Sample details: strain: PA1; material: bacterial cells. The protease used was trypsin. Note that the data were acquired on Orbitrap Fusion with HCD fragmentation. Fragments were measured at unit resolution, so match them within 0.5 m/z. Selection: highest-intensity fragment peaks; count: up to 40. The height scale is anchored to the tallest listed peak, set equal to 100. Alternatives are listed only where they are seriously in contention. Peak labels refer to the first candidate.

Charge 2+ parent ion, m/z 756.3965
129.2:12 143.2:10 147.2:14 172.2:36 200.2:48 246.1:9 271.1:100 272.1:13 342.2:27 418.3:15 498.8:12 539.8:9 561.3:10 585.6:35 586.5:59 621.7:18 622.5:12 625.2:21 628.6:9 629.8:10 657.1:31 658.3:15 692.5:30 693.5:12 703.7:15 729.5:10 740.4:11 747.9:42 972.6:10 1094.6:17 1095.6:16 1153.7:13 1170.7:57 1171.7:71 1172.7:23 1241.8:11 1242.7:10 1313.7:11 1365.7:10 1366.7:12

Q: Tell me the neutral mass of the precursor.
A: Mass (neutral) 1510.778 Da, computed as (m/z − 1.00728) × 2.

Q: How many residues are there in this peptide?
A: A total of 15 residues.

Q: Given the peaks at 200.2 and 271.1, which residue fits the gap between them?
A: The step is 70.9; alanine (A) has residue mass 71.0 and matches it.

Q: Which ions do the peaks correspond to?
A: {"147.2": "y1 +K", "418.3": "y4 +ATV", "972.6": "y9", "1170.7": "y11 +PT", "585.6": "y11 2+", "1241.8": "y12 +A", "621.7": "y12 2+", "657.1": "y13 2+ +A", "692.5": "y14 2+ +A", "200.2": "b2 +[Carbamidomethyl]-AA", "271.1": "b3 +A", "342.2": "b4 +A", "1094.6": "b11", "1365.7": "b14 +ATV", "1153.7": "y11-NH3", "1366.7": "y14-NH3", "172.2": "a2", "129.2": "b1 or y1-H2O", "747.9": "prec-H2O 2+", "1242.7": "y12 13C"}

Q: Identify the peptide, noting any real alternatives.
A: [Carbamidomethyl]-AAAAPTGPERDATVK (0.85)

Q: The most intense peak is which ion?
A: At m/z 271.1: b3, corresponding to the first 3 residues (AAA), charge 1+.

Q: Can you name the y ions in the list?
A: y1, y4, y9, y11, y12, y13 and y14.